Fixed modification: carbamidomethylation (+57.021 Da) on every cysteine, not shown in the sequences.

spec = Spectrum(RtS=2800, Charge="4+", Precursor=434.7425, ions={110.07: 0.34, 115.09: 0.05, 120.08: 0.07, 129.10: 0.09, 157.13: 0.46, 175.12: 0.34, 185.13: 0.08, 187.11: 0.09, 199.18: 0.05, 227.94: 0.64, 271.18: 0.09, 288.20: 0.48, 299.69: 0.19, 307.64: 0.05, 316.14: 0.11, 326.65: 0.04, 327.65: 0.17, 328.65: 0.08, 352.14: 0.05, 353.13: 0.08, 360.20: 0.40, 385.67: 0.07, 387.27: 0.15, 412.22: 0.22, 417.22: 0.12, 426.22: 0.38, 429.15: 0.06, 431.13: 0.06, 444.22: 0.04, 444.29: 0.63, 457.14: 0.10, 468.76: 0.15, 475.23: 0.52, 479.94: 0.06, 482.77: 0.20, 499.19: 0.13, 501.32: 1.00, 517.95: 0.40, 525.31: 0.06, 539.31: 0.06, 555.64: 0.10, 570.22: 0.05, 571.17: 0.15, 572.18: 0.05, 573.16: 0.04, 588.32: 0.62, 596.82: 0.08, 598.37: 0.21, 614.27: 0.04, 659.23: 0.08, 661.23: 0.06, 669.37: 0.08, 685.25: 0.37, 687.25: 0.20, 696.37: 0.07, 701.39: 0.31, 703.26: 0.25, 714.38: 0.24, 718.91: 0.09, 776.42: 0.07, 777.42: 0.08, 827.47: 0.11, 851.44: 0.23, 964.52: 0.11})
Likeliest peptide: ALDVERLTHLLDGGAR, almost certain, 99%
Mods: none
Elemental formula: C74H126N24O24
Error: +1.8 ppm
Explained intensity: 32%
Cleavages seen: 9 of 15
Residues the ladder does not order: E5-H9, G13-A15
Identified fragments: 110.07: imm. H; 157.13: a2; 175.12: y1; 185.13: b2; 360.20: y4; 475.23: y5; 517.95: y14+++; 555.64: y15+++; 588.32: y6; 669.37: y12++; 701.39: y7; 718.91: y13++; 776.42: y14++

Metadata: Organisms in this study: Mus musculus and Heterocephalus glaber. The sample: extract: in-gel tryptic digest. Proteolysis was carried out with trypsin. Acquisition: HCD on Orbitrap Exploris 480.